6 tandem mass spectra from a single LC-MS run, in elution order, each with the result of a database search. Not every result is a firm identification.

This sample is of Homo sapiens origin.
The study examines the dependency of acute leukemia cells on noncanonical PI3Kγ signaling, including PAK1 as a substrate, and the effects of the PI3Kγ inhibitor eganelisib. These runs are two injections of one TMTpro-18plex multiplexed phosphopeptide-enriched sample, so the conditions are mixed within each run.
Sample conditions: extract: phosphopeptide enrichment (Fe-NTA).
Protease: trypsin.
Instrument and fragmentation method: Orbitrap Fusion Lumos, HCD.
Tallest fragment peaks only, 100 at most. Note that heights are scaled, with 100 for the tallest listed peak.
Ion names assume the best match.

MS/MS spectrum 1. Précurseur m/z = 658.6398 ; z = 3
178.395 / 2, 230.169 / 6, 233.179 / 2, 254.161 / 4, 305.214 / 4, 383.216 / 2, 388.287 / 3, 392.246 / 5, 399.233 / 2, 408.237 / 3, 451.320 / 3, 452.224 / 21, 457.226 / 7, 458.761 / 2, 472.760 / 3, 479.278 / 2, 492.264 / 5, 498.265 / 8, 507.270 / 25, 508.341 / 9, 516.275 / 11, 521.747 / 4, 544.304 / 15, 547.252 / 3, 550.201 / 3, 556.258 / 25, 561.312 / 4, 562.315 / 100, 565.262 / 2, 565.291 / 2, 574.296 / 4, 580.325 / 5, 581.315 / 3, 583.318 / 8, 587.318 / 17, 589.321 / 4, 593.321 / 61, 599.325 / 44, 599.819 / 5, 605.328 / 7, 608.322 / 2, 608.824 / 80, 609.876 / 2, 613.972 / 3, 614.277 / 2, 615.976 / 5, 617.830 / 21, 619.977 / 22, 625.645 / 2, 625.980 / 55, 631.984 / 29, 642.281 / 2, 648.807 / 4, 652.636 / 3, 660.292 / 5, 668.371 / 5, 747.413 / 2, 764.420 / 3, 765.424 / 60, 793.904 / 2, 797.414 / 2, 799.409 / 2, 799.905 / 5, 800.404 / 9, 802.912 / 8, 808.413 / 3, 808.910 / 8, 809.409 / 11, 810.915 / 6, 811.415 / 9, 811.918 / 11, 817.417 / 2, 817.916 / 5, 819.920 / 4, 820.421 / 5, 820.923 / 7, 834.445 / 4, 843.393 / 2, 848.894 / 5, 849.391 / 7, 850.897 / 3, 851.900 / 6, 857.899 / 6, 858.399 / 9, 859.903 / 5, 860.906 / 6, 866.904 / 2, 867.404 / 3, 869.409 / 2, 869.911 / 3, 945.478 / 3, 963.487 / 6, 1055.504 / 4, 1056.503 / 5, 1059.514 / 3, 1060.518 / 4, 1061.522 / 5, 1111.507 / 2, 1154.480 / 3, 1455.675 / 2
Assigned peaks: 254.161 internal PR; 305.214 whole tag; 383.216 y4²⁺; 392.246 b1; 408.237 b5-H3PO4²⁺; 451.320 y1; 457.226 b5²⁺; 472.760 b6-H3PO4²⁺; 479.278 b2; 508.341 y2; 521.747 b6²⁺; 550.201 internal PRES[Phospho]; 556.258 b7-H3PO4²⁺; 562.315 b3-H3PO4; 608.824 y8-H3PO4²⁺; 625.980 parent-H3PO4³⁺; 642.281 b3-H2O; 648.807 y8-H2O²⁺; 652.636 parent-H2O³⁺; 660.292 b3; 668.371 y3; 747.413 y4-H2O; 765.424 y4; 834.445 y5-H3PO4; 963.487 y6-H3PO4; 1111.507 b7-H3PO4
Peptide candidates: {"[TMTpro]-SST[Phospho]PRES[Phospho]PC[Carbamidomethyl]GK[TMTpro]": 0.98}
Chemical formula: C63[13C]14H132N18[15N]4O31P2S; Cleavages seen: 9 of 10; Residues the ladder does not order: P4-R5

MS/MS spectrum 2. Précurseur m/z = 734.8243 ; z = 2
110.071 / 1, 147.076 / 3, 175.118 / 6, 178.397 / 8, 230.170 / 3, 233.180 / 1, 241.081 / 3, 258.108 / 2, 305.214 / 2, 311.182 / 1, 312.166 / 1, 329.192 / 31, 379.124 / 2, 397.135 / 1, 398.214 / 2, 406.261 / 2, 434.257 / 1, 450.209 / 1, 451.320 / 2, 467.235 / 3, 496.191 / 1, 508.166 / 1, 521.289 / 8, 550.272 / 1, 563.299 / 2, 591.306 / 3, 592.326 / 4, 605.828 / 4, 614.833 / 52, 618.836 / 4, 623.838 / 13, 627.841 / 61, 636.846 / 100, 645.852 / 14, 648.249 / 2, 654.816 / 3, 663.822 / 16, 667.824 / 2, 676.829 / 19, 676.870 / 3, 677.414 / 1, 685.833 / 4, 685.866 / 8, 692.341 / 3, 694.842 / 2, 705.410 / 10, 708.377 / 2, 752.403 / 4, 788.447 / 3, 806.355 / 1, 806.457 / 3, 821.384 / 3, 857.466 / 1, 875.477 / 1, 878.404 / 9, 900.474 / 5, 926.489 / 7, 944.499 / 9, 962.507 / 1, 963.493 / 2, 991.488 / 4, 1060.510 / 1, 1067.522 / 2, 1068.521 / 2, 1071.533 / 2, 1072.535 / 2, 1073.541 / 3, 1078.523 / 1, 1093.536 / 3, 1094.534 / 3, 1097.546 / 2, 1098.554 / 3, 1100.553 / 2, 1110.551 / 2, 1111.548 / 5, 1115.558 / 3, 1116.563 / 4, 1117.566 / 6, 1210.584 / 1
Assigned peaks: 175.118 y1; 305.214 whole tag; 311.182 y3-H2O; 312.166 y3-NH3; 329.192 y3; 398.214 y4-H3PO4; 406.261 b1; 496.191 y4; 521.289 b2; 592.326 b3; 677.414 a4; 685.833 parent-H3PO4²⁺; 705.410 b4; 788.447 b5-H2O; 806.457 b5; 875.477 b6-H3PO4
Peptide candidates: {"[TMTpro]-TDALTS[Phospho]S[Phospho]PGR": 0.85}
Chemical formula: C48[13C]7H96N14[15N]2O26P2; Cleavages seen: 8 of 9; From protein: DNA replication licensing factor MCM2 (MCM2, P49736); Residues the ladder does not order: P8-G9

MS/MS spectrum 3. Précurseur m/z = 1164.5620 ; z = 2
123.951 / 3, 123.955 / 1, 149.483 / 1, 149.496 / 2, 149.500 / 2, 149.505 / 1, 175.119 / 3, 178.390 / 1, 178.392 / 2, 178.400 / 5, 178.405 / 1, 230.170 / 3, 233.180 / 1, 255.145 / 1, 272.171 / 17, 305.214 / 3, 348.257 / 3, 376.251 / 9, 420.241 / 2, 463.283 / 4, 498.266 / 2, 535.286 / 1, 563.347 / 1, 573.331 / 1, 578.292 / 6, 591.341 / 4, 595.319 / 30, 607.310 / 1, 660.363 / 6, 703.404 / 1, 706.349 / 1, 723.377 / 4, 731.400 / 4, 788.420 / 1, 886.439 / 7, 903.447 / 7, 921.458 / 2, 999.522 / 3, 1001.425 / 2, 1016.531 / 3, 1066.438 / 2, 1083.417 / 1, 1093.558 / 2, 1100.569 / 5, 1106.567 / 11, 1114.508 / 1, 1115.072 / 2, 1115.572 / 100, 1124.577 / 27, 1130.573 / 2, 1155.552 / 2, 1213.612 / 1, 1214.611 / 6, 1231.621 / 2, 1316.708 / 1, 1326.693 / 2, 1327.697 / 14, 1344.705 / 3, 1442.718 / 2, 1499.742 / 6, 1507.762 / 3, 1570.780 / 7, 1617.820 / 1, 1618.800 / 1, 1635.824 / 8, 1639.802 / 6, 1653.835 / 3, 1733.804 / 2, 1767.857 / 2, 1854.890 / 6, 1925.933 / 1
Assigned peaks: 175.119 y1; 255.145 y2-NH3; 272.171 y2; 305.214 whole tag; 348.257 a1; 376.251 b1; 463.283 b2; 498.266 y4; 563.347 a3; 573.331 b3-H2O; 578.292 y5-NH3; 591.341 b3; 595.319 y5; 660.363 b4-H3PO4; 706.349 y6-NH3; 723.377 y6; 731.400 b5-H3PO4; 788.420 b6-H3PO4; 886.439 y7; 903.447 b7-H3PO4; 999.522 y8; 1001.425 b7; 1016.531 b8-H3PO4; 1100.569 y9; 1114.508 b8; 1115.572 parent-H3PO4²⁺; 1130.573 b9-H3PO4; 1155.552 parent-H2O²⁺; 1214.611 y10; 1231.621 b10-H3PO4; 1327.697 y11; 1344.705 b11-H3PO4; 1442.718 y12; 1499.742 y13; 1507.762 b12-H3PO4; 1570.780 y14; 1635.824 b13-H3PO4; 1639.802 y15-H3PO4; 1733.804 b13; 1767.857 y16-H3PO4; 1854.890 y17-H3PO4
Peptide candidates: {"[TMTpro]-ASQS[Phospho]AGDINTIYQPPEPR": 0.99}
Chemical formula: C91[13C]7H156N25[15N]2O36P; Cleavages seen: 16 of 17; From protein: Mitogen-activated protein kinase kinase kinase 3 (MAP3K3, Q99759); Residues the ladder does not order: P15-E16

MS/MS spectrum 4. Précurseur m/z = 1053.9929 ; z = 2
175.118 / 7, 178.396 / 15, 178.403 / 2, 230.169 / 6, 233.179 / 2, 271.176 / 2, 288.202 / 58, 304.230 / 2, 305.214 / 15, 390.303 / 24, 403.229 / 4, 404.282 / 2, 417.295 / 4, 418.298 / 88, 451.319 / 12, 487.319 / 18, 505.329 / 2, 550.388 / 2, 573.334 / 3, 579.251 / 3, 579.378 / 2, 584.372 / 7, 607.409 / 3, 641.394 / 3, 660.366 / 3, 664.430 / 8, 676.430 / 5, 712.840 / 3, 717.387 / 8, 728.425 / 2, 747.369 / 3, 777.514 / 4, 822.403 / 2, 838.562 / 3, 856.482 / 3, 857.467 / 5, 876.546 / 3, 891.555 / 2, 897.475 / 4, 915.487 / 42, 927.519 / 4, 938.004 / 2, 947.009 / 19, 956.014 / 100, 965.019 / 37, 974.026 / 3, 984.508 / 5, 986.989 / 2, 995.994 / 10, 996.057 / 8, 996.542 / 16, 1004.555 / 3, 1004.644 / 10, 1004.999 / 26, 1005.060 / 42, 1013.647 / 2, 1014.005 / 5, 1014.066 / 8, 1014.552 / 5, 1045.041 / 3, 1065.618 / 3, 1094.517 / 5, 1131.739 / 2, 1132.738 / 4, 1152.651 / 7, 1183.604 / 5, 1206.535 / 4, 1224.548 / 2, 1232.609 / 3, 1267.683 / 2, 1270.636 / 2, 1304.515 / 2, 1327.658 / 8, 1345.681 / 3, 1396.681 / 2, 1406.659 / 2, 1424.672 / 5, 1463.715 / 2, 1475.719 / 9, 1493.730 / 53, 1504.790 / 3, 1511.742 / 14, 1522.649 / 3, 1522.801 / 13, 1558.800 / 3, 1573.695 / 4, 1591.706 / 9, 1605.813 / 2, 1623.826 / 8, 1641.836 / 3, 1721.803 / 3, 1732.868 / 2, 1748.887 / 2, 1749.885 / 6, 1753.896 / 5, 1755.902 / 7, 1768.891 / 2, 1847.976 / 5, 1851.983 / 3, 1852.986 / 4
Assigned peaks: 175.118 y1; 271.176 y2-NH3; 288.202 y2; 305.214 whole tag; 390.303 a1; 403.229 y3; 418.298 b1; 573.334 y5; 584.372 b3-H3PO4; 641.394 b4-H3PO4; 660.366 y6; 717.387 y7; 728.425 b5-H3PO4; 856.482 b7-H3PO4; 897.475 y9-H2O; 915.487 y9; 927.519 b8-H3PO4; 984.508 y10-H3PO4; 1004.999 parent-H3PO4²⁺; 1094.517 b9-H3PO4; 1183.604 y13-H3PO4; 1224.548 y12; 1270.636 y14-H3PO4; 1327.658 y15-H3PO4; 1591.706 y17-H3PO4; 1721.803 b16-H3PO4
Peptide candidates: {"[TMTpro]-LPS[Phospho]GSGAAS[Phospho]PTGSAVDIR": 0.98}
Chemical formula: C76[13C]7H142N22[15N]2O35P2; Cleavages seen: 9 of 17; From protein: Neuroblast differentiation-associated protein AHNAK (AHNAK, Q09666); Residues the ladder does not order: P2-G6, A7-S9, P10-T11, A14-V15

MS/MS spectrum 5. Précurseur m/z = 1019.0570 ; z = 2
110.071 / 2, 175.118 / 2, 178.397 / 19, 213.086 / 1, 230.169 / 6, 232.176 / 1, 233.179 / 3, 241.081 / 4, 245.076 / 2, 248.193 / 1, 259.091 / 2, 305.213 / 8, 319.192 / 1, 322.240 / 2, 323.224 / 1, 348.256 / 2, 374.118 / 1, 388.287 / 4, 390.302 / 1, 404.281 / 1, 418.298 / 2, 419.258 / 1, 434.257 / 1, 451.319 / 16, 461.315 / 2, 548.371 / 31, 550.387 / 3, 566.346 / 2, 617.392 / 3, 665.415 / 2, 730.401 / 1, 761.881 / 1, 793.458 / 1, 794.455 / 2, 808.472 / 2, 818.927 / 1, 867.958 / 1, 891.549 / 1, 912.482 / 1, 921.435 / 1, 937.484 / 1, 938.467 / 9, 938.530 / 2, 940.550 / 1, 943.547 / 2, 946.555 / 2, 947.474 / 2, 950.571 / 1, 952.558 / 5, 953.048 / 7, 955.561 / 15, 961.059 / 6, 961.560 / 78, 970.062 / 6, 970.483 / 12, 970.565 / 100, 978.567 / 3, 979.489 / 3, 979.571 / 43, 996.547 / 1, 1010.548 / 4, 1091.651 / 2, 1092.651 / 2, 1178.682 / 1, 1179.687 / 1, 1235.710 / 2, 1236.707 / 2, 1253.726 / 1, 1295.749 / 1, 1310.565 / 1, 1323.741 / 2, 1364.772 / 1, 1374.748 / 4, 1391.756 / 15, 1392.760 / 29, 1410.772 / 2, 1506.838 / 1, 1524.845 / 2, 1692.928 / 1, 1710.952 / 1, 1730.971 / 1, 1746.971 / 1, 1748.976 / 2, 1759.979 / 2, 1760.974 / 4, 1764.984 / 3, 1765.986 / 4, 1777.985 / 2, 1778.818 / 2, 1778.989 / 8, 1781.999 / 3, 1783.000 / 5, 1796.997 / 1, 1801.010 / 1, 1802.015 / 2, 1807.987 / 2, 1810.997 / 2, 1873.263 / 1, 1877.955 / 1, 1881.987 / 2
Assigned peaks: 305.213 whole tag; 451.319 y1; 461.315 b1; 548.371 y2; 617.392 y3-H3PO4; 950.571 a5; 970.062 parent-H3PO4²⁺; 978.567 b5; 1010.548 parent-NH3²⁺; 1091.651 b6; 1092.651 b6 iso1; 1178.682 b7; 1179.687 b7 iso1; 1235.710 b8; 1236.707 b8 iso1; 1391.756 b10-H3PO4
Peptide candidates: {"[TMTpro]-RFIQELSGSS[Phospho]PK[TMTpro]": 0.75, "[TMTpro]-RFIQELSGS[Phospho]SPK[TMTpro]": 0.25}
From protein: Transcription factor AP-4 (TFAP4, Q01664)

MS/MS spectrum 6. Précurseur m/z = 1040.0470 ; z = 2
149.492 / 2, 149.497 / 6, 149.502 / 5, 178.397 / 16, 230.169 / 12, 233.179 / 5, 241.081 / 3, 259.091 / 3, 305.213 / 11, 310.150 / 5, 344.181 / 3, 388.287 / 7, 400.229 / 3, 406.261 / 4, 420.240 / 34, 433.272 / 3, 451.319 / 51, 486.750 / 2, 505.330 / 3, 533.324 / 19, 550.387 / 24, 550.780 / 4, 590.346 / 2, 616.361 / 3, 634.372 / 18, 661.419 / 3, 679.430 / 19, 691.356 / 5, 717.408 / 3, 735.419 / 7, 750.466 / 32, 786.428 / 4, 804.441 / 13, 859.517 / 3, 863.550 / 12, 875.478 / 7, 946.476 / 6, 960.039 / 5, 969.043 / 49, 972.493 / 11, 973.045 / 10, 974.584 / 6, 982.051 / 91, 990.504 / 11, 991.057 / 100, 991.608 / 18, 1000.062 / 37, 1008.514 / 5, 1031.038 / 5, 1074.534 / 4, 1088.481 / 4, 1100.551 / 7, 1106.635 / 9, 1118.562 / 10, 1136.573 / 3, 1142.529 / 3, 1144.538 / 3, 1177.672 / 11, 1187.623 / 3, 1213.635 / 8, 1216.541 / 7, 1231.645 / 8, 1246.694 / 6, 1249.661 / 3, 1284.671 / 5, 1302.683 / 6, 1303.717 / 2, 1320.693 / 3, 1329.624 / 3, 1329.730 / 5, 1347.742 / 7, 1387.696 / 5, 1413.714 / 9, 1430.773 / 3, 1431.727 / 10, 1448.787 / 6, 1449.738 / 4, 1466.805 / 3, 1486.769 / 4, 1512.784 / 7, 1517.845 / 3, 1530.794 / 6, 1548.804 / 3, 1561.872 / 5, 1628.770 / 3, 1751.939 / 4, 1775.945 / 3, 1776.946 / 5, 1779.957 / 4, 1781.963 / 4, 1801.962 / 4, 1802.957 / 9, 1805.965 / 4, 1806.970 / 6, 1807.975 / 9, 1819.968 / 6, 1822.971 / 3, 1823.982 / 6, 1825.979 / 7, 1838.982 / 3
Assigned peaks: 305.213 whole tag; 420.240 b1; 451.319 y1; 505.330 a2; 533.324 b2; 550.387 y2; 616.361 b3-H2O; 634.372 b3; 661.419 y3-H2O; 679.430 y3; 717.408 b4-H2O; 735.419 b4; 750.466 y4; 804.441 b5-H3PO4; 863.550 y5; 875.478 b6-H3PO4; 974.584 y6-NH3; 990.504 b7-H3PO4; 991.057 parent-H3PO4²⁺; 991.608 y6; 1031.038 parent-H2O²⁺; 1088.481 b7; 1106.635 y7; 1118.562 b8-H3PO4; 1177.672 y8; 1216.541 b8; 1231.645 b9-H3PO4; 1246.694 y9-H3PO4; 1302.683 b10-H3PO4; 1329.624 b9; 1347.742 y10-H3PO4; 1431.727 b11-H3PO4; 1448.787 y11-H3PO4; 1530.794 b12-H3PO4; 1561.872 y12-H3PO4; 1628.770 b12
Peptide candidates: {"[TMTpro]-DITTS[Phospho]ADQIAEVK[TMTpro]": 0.99}
Chemical formula: C74[13C]14H150N17[15N]4O33P; Cleavages seen: 12 of 12; From protein: Protein phosphatase Slingshot homolog 2 (SSH2, Q76I76); Residues the ladder does not order: none